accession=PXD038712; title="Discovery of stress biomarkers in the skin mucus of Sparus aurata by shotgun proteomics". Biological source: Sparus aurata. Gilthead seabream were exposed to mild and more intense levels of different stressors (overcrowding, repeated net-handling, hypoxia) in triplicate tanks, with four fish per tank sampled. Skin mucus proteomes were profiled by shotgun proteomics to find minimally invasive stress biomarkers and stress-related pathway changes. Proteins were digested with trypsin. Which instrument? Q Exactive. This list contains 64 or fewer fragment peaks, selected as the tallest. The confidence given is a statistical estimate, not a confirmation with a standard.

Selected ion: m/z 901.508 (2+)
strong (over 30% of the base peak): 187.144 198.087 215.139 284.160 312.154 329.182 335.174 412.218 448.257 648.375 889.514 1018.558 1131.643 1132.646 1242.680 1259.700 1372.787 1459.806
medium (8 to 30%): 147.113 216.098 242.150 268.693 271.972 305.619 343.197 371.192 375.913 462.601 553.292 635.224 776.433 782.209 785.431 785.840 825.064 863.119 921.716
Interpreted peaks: y1 (147.11); y3 (335.17); y4 (448.26); y6 (648.38); y7 (776.43); y8 (889.51); y9 (1018.56); y10 (1131.64); y11 (1259.70); y12 (1372.79); y13 (1459.81); b2 (215.14); b3 (343.20); y11-NH3 (1242.68); y14-H2O++ (785.43); b4-H2O (412.22); a2 (187.14); internal QS-H2O (198.09); internal QS (216.10); internal LQ (242.15); internal LQS (329.18); internal QIE (371.19); y10 iso1 (1132.65)
Call: TLQSLQIELQSLLGMK
Estimated confidence: 99%
Also possible: none found
PTMs: none; Theoretical neutral mass: 1801.0019 Da; Explained intensity: 75%; Bonds covered: 12 of 15; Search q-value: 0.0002; From protein: Keratin, type I cytoskeletal 13-like (LOC115575999, A0A671WCZ8); Protein positions: 321-336; Taxon: Sparus aurata; Stretches of unproven order: T1-L2, S11-L12, G14-M15